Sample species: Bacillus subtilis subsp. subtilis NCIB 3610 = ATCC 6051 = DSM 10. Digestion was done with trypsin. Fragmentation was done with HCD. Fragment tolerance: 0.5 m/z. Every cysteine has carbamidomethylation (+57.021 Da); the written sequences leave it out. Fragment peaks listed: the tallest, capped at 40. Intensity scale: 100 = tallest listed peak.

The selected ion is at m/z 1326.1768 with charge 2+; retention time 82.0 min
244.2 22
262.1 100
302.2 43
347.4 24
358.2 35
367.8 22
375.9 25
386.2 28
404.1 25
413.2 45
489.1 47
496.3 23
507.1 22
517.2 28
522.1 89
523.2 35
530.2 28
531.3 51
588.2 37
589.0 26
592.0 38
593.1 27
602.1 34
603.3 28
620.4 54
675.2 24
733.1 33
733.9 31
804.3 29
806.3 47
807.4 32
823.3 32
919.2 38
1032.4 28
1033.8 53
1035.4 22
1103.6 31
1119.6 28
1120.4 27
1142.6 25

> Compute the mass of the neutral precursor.
The neutral mass is 2650.339 Da, from (m/z − 1.00728) × 2.

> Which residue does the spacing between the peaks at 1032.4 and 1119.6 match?
Subtraction gives 87.2, which matches the residue mass of serine (S) (87.0).

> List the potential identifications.
EMDMLLATGEQVTISLLSMALQEK (0.99)

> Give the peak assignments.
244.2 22 n/a
262.1 100 n/a
302.2 43 n/a
347.4 24 n/a
358.2 35 n/a
367.8 22 n/a
375.9 25 b(3)
386.2 28 n/a
404.1 25 y(3)
413.2 45 n/a
489.1 47 b(4)-H2O
496.3 23 n/a
507.1 22 b(4)
517.2 28 y(4)
522.1 89 n/a
523.2 35 n/a
530.2 28 n/a
531.3 51 n/a
588.2 37 y(5)
589.0 26 n/a
592.0 38 n/a
593.1 27 n/a
602.1 34 b(5)-H2O
603.3 28 n/a
620.4 54 n/a
675.2 24 n/a
733.1 33 b(6)
733.9 31 n/a
804.3 29 b(7)
806.3 47 y(7)
807.4 32 n/a
823.3 32 n/a
919.2 38 n/a
1032.4 28 y(9)
1033.8 53 n/a
1035.4 22 n/a
1103.6 31 n/a
1119.6 28 y(10)
1120.4 27 n/a
1142.6 25 n/a

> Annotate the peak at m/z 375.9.
The signal at m/z 375.9 is annotated b(3): the first 3 residues (EMD), charge 1+.

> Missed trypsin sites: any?
No missed cleavages.

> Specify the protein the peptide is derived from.
Aspartokinase 2 (lysC, P08495), residues 65 to 88.